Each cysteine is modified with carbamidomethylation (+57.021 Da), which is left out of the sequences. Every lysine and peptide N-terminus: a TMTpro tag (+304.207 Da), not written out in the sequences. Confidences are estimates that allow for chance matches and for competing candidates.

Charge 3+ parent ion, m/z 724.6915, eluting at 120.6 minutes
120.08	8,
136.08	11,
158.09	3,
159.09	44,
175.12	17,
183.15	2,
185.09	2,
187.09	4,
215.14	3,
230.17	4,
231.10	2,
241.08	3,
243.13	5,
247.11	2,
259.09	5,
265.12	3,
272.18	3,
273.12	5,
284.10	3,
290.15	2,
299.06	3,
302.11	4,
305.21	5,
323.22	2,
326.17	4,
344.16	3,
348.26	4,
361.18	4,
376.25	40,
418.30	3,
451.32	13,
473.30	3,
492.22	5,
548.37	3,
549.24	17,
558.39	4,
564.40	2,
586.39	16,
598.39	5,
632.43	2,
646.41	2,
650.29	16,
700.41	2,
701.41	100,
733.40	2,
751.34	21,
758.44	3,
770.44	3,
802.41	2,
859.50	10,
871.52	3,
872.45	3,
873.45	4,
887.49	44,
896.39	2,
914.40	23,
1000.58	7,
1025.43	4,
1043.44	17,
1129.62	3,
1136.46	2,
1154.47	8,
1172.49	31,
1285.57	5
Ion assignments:
136.08  imm Y
158.09  y1-NH3
159.09  imm W
175.12  y1
215.14  int(IE-CO)
231.10  int(EE-CO)
241.08  int(EE-H2O)
243.13  int(IE)
247.11  int(YT-H2O)
259.09  int(EE)
265.12  int(YT)
273.12  y2-NH3
290.15  y2
302.11  int(DW)
305.21  intact tag
326.17  int(PID)
344.16  y3-NH3
348.26  a1
361.18  y3
376.25  b1
473.30  b2
492.22  y4
549.24  y5
558.39  a3
586.39  b3
650.29  y6
701.41  b4
751.34  y7
859.50  a5
887.49  b5
896.39  y8-H2O
914.40  y8
1000.58  b6
1025.43  y9-H2O
1043.44  y9
1129.62  b7
1154.47  y10-H2O
1172.49  y10
1285.57  y11
Call: APIDWIEEYTTGMADR
Probability correct: 99%
Chemical formula: C90[13C]7H147N21[15N]2O31S | Calculated monoisotopic mass: 2171.0530 Da | Backbone bonds with an ion: 15 of 15 | Taxon: Mus musculus | Observed mass: 2171.053 Da

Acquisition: The analysed material came from Mus musculus. Conditions of this sample: material: chondrocytes; extract: total protein (unenriched); fraction: 01. Digestion was done with trypsin. The mass spectrometer was Orbitrap Fusion Lumos.